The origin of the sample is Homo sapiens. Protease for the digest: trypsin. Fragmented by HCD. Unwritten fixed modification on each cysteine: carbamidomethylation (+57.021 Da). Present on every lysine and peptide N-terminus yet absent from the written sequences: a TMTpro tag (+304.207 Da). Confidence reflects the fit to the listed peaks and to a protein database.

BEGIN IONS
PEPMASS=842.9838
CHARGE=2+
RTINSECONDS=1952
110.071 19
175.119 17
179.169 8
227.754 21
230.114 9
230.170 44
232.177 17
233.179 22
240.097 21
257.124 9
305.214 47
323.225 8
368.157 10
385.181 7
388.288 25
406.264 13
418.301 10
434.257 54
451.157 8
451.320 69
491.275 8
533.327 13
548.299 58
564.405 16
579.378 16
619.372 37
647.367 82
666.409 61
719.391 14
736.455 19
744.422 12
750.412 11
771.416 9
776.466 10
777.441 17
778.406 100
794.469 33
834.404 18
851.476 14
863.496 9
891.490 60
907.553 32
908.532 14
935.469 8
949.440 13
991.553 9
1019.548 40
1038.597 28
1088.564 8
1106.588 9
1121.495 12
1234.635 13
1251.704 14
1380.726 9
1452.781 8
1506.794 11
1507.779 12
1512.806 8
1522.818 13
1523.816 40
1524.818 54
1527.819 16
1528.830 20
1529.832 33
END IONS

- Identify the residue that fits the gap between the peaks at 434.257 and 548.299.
  Subtraction gives 114.042, which matches the residue mass of asparagine (N) (114.043).

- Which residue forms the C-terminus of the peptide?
  The residue is lysine (K).

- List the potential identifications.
  ENVMLQSQK
ID confidence: secure, 99%

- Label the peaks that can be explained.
  305.214 → whole tag
406.264 → a1
434.257 → b1
451.320 → y1
548.299 → b2
579.378 → y2
619.372 → a3
647.367 → b3
666.409 → y3
750.412 → a4
777.441 → y4-NH3
778.406 → b4
794.469 → y4
863.496 → a5
891.490 → b5
907.553 → y5
991.553 → a6
1019.548 → b6
1038.597 → y6
1088.564 → b7-H2O
1106.588 → b7
1234.635 → b8
1251.704 → y8

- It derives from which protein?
  ETS-related transcription factor Elf-1 (ELF1, P32519), residues 482 to 490.

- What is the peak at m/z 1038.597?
  The peak at m/z 1038.597 is the ion y6, which here means the last 6 residues (MLQSQK), charge 1+.

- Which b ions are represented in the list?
  b1, b2, b3, b4, b5, b6, b7 and b8.